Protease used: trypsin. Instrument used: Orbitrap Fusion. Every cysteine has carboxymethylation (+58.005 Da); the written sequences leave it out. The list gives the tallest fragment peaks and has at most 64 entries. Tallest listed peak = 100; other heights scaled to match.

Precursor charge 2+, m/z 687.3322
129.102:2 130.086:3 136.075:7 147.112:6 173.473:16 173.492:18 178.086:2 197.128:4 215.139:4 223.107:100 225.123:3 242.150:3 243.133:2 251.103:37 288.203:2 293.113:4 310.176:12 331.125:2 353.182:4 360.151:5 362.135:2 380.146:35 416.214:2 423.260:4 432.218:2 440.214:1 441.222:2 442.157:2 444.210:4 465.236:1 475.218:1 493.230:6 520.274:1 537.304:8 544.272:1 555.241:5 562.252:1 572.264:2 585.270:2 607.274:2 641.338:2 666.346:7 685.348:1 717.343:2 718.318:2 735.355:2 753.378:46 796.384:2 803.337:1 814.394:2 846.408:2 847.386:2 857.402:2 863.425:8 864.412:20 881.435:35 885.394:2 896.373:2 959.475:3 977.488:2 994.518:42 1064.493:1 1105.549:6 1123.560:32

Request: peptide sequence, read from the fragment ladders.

A precursor at m/z 687.3322 with charge 2+ means a neutral mass of 1372.650 Da.

In the y series, reading runs from the C-terminus and begins at water plus a proton (19.018):
y1 147.112: +128.094 = K
y2 310.176: +163.064 = Y
y3 423.260: +113.084 = L/I
y4 537.304: +114.044 = N
y5 666.346: +129.042 = E
y6 753.378: +87.032 = S
y7 881.435: +128.057 = Q
y8 994.518: +113.083 = L/I
y9 1123.560: +129.042 = E
From the final y ion to the full peptide (MH+): 250.10 = a gap that could be S + Y

b ladder as read from the N-terminus, with a proton (1.007) as the base:
b2 251.103: +250.096 = a gap that could be S + Y
b3 380.146: +129.043 = E
b4 493.230: +113.084 = L/I
b? 1064.493: +571.263 = a stretch of undetermined residues
The last b ion falls 291.15 short of MH+ minus water, which corresponds to a gap that could be K + Y

Putting the steps together: [gap 250.096]ELQSENLYK. This is not a full sequence. Any L could be I.

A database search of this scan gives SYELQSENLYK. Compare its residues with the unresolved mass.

SY weighs 250.095, for the gap of 250.096.
Whole peptide: calculated 1372.651 Da, measured 1372.650.

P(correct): 99%
Ion assignments: {"223.11": "a(2)+", "753.38": "y(6)+", "994.52": "y(8)+", "251.10": "b(2)+", "881.44": "y(7)+", "380.15": "b(3)+", "1123.56": "y(9)+", "864.41": "y(7)-NH3+", "310.18": "y(2)+", "863.43": "y(7)-H2O+", "537.30": "y(4)+", "666.35": "y(5)+", "136.08": "imm(Y)", "1105.55": "y(9)-H2O+", "147.11": "y(1)+", "493.23": "b(4)+", "293.11": "int. YE", "215.14": "int. EL-CO", "423.26": "y(3)+", "444.21": "int. SENL", "225.12": "int. EL-H2O", "242.15": "int. LQ", "130.09": "y(1)-NH3+", "129.10": "y(1)-H2O+", "243.13": "int. EL", "432.22": "y(7)-H2O++", "331.13": "int. SEN", "362.14": "b(3)-H2O+", "441.22": "y(7)++", "977.49": "y(8)-NH3+", "465.24": "a(4)+", "1064.49": "b(9)+", "520.27": "y(4)-NH3+", "475.22": "b(4)-H2O+"}